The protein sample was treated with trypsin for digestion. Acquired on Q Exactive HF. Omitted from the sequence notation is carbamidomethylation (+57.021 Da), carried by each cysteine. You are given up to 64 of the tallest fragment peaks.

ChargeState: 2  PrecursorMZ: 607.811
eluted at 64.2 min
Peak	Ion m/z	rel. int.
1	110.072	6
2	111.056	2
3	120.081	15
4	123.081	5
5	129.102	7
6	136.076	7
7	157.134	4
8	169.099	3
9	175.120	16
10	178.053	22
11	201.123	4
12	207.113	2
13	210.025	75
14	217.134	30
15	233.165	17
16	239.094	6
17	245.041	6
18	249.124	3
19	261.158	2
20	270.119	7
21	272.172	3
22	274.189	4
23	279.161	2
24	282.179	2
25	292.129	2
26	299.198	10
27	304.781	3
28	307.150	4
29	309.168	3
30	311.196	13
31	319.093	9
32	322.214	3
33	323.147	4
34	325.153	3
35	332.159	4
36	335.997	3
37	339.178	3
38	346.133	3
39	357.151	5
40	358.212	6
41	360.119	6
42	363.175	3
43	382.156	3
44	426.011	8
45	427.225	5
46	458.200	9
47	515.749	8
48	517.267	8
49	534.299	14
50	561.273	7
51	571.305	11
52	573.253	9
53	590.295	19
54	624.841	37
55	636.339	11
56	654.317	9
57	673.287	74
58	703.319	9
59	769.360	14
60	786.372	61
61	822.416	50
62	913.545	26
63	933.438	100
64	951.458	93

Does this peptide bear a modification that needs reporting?
No reportable modification.

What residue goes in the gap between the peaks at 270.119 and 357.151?
Observed difference: 87.032. Matching residue: serine (S). Residue mass: 87.032.

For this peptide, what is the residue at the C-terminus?
N = asparagine.

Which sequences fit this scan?
LAPFLSQTSHN (firm, 99%)

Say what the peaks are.
270.119 is y2, 357.151 is y3, 458.200 is y4, 673.287 is y6, 786.372 is y7, 933.438 is y8, 515.749 is y9++, 282.179 is b3, 157.134 is a2, 358.212 is int(PFL), 110.072 is immonium H, 120.081 is immonium F

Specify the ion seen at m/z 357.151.
m/z 357.151: y3, the last 3 residues (SHN), charge 1+.